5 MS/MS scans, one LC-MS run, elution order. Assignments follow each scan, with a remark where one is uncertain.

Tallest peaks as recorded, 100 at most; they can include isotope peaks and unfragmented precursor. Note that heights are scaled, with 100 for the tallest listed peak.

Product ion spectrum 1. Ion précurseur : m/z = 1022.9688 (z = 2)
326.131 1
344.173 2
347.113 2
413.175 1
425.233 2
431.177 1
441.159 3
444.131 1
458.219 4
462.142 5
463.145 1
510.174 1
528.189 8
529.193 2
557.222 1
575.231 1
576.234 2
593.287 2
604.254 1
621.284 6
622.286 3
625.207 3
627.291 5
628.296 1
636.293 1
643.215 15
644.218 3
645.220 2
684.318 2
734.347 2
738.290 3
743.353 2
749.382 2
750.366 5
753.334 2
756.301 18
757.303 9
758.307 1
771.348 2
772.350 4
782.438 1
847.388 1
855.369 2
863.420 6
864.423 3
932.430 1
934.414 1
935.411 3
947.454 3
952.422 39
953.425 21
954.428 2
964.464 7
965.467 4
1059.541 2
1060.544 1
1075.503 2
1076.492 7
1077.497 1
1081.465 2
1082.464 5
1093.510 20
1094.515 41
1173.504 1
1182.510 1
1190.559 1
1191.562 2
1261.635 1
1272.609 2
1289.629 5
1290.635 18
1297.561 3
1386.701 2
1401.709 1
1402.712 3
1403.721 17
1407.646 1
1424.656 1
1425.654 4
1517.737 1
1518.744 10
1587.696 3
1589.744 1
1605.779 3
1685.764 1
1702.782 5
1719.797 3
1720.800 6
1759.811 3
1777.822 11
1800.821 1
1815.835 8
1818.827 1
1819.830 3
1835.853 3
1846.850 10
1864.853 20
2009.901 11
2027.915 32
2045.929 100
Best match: no peptide assigned

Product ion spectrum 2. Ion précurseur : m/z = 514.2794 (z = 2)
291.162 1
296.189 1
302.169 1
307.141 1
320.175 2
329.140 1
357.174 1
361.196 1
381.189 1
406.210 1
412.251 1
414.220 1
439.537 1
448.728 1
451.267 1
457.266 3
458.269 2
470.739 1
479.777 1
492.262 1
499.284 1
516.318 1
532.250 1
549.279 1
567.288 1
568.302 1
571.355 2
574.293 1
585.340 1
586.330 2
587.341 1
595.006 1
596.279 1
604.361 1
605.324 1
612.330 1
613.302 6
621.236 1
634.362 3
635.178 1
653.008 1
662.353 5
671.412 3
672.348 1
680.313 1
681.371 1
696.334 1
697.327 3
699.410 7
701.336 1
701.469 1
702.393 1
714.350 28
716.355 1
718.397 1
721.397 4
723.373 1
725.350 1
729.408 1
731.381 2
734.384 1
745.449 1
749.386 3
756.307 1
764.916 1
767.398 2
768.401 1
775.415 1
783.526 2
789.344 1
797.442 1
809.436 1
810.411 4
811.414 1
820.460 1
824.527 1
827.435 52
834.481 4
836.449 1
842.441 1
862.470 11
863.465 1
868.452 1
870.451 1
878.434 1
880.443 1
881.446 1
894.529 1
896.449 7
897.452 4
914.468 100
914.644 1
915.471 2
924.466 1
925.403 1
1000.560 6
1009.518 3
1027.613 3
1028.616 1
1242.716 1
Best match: ISLTRQYF [almost certain, 99%]
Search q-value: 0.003
Interpreted peaks:
914.468 y7+
827.435 y6+
714.350 y5+
862.470 b7+
896.449 y7-H2O+
699.410 b6+
613.302 y4+
897.452 y7-H2O+ isotope
834.481 a7+
810.411 y6-NH3+
671.412 a6+
697.327 y5-NH3+
571.355 b5+
458.269 int(SLTR)
915.471 y7+ isotope
414.220 y6++
549.279 int(TRQY)
596.279 y4-NH3+
811.414 y6-NH3+ isotope
448.728 y7-H2O++
302.169 int(SLT)
696.334 y5-H2O+
863.465 b7+ isotope

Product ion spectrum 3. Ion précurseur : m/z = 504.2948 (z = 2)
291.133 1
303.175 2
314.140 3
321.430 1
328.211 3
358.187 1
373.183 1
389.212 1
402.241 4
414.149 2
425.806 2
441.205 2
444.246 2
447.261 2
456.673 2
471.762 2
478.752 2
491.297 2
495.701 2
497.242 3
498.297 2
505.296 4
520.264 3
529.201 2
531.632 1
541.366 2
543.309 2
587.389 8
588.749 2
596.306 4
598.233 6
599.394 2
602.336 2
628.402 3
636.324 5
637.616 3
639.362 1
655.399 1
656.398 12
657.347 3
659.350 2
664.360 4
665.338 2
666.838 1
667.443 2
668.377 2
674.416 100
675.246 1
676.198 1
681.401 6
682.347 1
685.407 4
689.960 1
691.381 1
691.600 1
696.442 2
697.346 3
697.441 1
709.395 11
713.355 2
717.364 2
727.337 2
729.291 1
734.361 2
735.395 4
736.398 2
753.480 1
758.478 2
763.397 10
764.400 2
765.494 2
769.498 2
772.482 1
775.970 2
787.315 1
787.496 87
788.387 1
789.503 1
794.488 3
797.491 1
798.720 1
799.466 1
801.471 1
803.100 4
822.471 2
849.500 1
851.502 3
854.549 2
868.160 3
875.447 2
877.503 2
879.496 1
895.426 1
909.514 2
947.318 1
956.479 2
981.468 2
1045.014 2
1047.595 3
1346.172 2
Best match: GYLSSRVLL [highly likely, 90%]
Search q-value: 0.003
Interpreted peaks:
674.416 y6+
787.496 y7+
656.398 y6-H2O+
763.397 b7+
587.389 y5+
664.360 b6+
769.498 y7-H2O+
764.400 b7+ isotope

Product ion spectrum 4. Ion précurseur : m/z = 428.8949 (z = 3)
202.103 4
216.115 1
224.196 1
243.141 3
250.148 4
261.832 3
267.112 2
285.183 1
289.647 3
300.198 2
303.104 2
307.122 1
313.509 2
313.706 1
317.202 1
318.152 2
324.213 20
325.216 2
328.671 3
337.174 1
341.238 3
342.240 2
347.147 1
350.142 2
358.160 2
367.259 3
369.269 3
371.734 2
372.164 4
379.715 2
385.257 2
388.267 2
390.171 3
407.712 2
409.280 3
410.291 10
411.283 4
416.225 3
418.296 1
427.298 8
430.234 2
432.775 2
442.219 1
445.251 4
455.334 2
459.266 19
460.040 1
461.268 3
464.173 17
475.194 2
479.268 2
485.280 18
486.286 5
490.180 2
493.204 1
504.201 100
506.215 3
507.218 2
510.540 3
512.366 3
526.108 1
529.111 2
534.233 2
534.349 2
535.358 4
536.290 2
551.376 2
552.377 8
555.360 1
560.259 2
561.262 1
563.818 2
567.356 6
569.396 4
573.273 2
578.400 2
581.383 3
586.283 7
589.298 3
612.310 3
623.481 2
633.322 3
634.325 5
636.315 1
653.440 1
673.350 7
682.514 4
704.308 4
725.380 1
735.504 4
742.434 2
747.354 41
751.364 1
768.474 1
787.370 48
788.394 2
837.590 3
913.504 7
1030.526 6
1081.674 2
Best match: none found

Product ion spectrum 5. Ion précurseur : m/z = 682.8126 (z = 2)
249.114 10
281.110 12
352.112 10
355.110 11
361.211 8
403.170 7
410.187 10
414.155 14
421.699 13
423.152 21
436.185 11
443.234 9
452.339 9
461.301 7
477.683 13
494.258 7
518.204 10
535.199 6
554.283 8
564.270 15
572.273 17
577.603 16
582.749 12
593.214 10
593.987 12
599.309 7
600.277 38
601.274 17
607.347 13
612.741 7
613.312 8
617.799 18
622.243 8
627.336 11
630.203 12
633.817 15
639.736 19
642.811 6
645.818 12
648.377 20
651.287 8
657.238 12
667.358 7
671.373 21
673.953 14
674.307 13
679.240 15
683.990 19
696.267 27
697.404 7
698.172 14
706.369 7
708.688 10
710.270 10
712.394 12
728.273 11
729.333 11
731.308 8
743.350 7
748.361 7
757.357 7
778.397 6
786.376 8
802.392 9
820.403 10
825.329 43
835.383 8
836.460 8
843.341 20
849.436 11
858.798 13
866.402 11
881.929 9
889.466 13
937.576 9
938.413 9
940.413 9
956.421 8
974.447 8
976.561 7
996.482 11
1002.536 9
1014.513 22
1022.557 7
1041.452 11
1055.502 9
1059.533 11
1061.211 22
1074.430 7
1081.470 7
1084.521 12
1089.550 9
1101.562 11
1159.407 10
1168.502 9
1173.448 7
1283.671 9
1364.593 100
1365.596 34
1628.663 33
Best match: [Acetyl]-GDHAWSFLKDF [highly likely, 90%]
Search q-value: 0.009
Interpreted peaks:
825.329 b7-H2O+
600.277 b10++
696.267 b6+
423.152 b4+
843.341 b7+
674.307 prec-NH3++
281.110 y2+
1084.521 b9+
996.482 y8-NH3+
352.112 b3+
938.413 b8-H2O+
956.421 b8+

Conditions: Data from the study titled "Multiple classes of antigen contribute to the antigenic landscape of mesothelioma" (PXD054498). The biological source of the sample is Homo sapiens. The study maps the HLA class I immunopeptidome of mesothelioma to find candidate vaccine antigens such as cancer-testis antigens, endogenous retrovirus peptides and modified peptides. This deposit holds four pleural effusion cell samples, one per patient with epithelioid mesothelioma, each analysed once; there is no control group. Sample conditions: material: pleural effusion cells; clinical group: epithelioid malignant pleural mesothelioma; extract: HLA class I peptides (W6/32 immunoprecipitation). Protease digestion: not performed. The measurements were made on Bruker Daltonics timsTOF series.